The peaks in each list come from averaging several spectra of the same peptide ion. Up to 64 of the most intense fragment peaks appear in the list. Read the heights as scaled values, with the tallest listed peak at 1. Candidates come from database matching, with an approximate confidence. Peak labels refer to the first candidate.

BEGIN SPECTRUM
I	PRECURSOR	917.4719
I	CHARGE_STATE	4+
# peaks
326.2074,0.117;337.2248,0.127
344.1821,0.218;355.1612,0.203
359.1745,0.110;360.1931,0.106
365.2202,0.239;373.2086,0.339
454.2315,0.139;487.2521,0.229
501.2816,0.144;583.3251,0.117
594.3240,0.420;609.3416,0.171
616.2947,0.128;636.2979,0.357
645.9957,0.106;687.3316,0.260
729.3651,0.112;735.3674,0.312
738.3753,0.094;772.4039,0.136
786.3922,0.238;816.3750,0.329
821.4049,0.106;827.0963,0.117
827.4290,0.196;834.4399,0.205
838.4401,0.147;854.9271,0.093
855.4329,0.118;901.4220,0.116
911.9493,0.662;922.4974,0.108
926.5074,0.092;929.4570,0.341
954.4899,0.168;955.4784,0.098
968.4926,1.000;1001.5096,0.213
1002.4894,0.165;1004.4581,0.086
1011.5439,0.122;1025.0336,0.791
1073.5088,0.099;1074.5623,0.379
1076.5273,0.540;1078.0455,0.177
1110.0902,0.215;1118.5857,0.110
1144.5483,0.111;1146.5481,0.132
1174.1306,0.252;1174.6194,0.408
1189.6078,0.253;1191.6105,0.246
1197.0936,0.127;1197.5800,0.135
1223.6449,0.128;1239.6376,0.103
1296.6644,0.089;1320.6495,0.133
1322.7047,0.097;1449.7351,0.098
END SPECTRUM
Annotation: 968.4926: b17²⁺; 1025.0336: b18²⁺; 911.9493: b16²⁺; 1076.5273: y9; 1074.5623: b19²⁺; 929.4570: y8; 373.2086: y3; 816.3750: y7; 687.3316: y6; 1189.6078: y10; 487.2521: y4; 1110.0902: b20²⁺; 1320.6495: y11; 616.2947: y5; 855.4329: b15²⁺ isotope; 645.9957: b17³⁺; 1239.6376: b22²⁺; 854.9271: b15²⁺
Peptide call: E[Glu->pyro-Glu]RVIFLTGQVEDHMANLIVAQMLFLEAENPEK
Chance of being right: 0.90
Mods: cyclisation to pyroglutamate on E1 | Theoretical neutral mass: 3665.8586 Da | Protein: ATP-dependent Clp protease proteolytic subunit (clpP, P0A6G7) | Protein's organism: Escherichia coli | Stretches of unproven order: E1-A15, P30-K32

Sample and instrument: Organism of origin: Escherichia coli. Fragmentation method: HCD.